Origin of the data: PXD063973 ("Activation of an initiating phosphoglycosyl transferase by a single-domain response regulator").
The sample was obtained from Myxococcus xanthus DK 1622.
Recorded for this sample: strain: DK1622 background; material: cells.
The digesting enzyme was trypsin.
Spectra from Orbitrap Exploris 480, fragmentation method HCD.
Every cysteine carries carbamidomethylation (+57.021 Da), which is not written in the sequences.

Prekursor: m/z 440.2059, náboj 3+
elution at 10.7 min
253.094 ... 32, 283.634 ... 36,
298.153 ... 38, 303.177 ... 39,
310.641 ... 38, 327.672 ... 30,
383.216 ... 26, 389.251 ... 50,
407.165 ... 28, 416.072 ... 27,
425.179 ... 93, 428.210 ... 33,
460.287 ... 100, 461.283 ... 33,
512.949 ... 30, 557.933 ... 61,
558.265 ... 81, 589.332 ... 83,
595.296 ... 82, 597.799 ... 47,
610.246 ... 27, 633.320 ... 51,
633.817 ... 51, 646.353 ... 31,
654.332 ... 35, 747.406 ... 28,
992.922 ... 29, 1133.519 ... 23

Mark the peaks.
mz,ion
389.251,y(3)
460.287,y(4)
589.332,y(5)
646.353,y(6)
747.406,y(7)
253.094,b(2)
425.179,b(4)
407.165,b(4)-18

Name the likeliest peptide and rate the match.
- HDTAM[Oxidation]TGEATLR (confidence 99%)

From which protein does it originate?
Lon protease 2 (lon2, P36774), residues 722 to 733 (other genes whose proteins hold it: 1).

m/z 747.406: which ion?
m/z 747.406 = y(7); the last 7 residues (TGEATLR), charge 1+.